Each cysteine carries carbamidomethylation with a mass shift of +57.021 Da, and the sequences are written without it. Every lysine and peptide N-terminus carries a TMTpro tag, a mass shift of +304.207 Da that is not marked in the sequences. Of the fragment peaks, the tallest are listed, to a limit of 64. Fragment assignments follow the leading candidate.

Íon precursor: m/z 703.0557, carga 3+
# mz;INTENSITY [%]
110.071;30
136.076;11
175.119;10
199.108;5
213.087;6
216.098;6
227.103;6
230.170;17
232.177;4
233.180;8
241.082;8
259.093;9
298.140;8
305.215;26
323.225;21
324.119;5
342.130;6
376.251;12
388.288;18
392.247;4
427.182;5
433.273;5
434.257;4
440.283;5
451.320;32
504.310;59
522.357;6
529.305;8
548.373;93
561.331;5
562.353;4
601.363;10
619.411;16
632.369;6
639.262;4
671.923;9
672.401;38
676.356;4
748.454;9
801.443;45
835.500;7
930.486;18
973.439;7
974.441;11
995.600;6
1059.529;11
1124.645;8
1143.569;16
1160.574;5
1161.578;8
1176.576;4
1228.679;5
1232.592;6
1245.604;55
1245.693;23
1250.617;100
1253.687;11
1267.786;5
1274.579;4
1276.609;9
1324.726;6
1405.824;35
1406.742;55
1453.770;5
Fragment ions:
298.140,int. PAE
305.215,intact tag
376.251,b1
427.182,int. PAEE
451.320,y1
504.310,b2
548.373,y2
601.363,b3
619.411,y3
672.401,b4
801.443,b5
930.486,b6
1059.529,b7
1160.574,b8
Assignment: AQPAEEETLSQAPK (firm, 99%)
Mods: only the fixed ones | Molecular formula: C79[13C]14H153N19[15N]4O31 | Calculated monoisotopic mass: 2106.1454 Da | Matched intensity: 38% | Bonds covered: 11 of 13 | Protein: Rho guanine nucleotide exchange factor 25 (Arhgef25, Q6P720) | Protein positions: 174-187 | Taxon: Rattus norvegicus | Observed mass: 2106.145 Da | Residues the ladder does not order: L9-Q11

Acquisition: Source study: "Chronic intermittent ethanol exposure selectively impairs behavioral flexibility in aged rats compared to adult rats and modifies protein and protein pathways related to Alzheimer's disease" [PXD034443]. The biological source of the sample is Rattus norvegicus. Sample conditions: material: hippocampus; time: young adult (8 weeks old at start); tmt mix: ethanol gavage and water gavage rats; fraction: 14. Digestion protease: trypsin. Mass spectrometer used: Q Exactive HF.